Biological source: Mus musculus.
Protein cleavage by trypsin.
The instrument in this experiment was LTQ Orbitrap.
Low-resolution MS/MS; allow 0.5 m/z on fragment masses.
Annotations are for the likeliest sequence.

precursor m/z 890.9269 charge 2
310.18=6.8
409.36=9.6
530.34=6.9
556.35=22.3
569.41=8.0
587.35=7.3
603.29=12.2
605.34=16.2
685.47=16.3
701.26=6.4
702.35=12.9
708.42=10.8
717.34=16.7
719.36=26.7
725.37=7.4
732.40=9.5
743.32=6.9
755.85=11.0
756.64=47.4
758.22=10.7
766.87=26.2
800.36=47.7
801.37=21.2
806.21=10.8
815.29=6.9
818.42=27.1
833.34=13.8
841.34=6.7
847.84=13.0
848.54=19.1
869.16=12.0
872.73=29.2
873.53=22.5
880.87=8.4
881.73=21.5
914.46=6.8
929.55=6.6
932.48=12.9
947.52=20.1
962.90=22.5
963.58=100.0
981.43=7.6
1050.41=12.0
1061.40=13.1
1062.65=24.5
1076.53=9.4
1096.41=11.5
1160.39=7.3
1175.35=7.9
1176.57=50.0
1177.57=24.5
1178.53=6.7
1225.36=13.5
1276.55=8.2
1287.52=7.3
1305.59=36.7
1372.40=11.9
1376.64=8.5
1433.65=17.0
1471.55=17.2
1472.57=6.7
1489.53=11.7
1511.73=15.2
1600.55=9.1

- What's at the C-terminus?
  That is arginine (R).

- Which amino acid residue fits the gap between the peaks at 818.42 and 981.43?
  Between the peaks lies a gap of 163.01, matching tyrosine (Y), for which the residue mass is 163.06.

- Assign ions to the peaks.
  y2 at 310.18, y3 at 409.36, y4 at 556.35, b5-H2O at 587.35, b5 at 605.34, y5 at 685.47, b6-H2O at 701.26, b6-NH3 at 702.35, y11++ at 717.34, b6 at 719.36, y12++ at 766.87, y6 at 800.36, b7 at 818.42, y7 at 963.58, b8 at 981.43, y8 at 1062.65, b9 at 1096.41, y9 at 1176.57, y9 isotope at 1177.57, y10-H2O at 1287.52, y10 at 1305.59, y11 at 1433.65, b12 at 1471.55, b12 isotope at 1472.57

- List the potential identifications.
  TFVQENVYDEFVER[+6.0201]
ID confidence: 99%

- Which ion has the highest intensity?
  m/z 963.58 is assigned as y7, that is, the last 7 residues (YDEFVER), charge 1+.